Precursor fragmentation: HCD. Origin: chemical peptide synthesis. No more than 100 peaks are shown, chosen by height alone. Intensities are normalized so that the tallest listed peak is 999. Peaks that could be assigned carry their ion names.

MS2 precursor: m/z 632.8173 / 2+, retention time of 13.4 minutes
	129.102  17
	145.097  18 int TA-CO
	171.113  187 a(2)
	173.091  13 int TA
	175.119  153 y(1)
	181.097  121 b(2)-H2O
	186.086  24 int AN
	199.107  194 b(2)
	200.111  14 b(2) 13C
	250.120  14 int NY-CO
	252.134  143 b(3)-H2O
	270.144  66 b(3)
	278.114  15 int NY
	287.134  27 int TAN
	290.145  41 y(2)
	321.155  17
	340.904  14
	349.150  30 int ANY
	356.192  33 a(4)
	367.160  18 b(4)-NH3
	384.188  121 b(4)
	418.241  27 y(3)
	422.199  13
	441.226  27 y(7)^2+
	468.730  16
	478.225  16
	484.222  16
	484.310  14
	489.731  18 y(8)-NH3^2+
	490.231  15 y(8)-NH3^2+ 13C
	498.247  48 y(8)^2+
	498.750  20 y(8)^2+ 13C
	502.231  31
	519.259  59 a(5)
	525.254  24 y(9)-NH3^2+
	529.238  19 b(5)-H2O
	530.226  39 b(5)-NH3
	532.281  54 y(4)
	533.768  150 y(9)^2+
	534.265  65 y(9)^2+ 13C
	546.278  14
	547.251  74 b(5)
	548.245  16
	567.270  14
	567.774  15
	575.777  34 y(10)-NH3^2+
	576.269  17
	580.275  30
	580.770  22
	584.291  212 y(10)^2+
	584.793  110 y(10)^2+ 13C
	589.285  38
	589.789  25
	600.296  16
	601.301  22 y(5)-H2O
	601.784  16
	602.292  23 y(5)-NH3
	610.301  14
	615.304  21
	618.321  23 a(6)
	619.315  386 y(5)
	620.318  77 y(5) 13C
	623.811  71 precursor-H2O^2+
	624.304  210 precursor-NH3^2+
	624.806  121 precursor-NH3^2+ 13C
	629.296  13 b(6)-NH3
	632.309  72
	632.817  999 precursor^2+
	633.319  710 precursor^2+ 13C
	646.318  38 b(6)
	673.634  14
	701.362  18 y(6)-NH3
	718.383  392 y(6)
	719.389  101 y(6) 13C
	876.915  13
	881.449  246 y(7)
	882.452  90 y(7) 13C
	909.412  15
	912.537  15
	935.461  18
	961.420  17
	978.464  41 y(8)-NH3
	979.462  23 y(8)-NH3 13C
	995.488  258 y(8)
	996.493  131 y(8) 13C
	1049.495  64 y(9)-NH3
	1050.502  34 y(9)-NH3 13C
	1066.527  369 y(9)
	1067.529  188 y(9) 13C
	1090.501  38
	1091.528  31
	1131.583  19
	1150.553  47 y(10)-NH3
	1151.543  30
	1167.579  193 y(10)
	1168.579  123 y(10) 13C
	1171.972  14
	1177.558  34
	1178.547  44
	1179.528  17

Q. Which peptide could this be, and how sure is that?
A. PTANYVSNKDR, probability 99%